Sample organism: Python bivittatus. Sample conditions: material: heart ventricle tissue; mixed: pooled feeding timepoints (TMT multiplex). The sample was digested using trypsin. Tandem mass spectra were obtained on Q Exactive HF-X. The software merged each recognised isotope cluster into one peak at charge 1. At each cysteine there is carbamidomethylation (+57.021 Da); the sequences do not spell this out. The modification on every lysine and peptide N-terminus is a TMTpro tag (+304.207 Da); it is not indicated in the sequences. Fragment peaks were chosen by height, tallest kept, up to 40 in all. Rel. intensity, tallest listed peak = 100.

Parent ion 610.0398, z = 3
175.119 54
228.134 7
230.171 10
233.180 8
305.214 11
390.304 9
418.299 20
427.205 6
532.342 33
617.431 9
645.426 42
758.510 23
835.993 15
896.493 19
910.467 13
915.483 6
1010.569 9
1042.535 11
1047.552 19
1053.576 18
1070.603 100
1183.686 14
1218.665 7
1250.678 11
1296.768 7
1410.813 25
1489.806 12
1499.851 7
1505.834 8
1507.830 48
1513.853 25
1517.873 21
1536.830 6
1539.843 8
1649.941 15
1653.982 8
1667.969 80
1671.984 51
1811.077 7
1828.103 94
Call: INLIPNKHDR 99%
Mods: only the fixed ones | Backbone bonds with an ion: 6 of 9 | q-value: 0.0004 | Protein's organism: Python bivittatus | Observed mass: 1827.098 Da
Ions assigned: 175.119: y1 +R, 427.205: y3 +HD, 1070.603: y6 +PNK, 1183.686: y7 +I, 1296.768: y8 +L, 1410.813: y9 +N, 418.299: b1 +I, 532.342: b2 +N, 645.426: b3 +L, 758.510: b4 +I, 1653.982: b9, 1053.576: y6-NH3, 390.304: a1, 617.431: a3, 1828.103: precursor, 228.134: internal NL, 896.493: internal PNKHD, 305.214: whole tag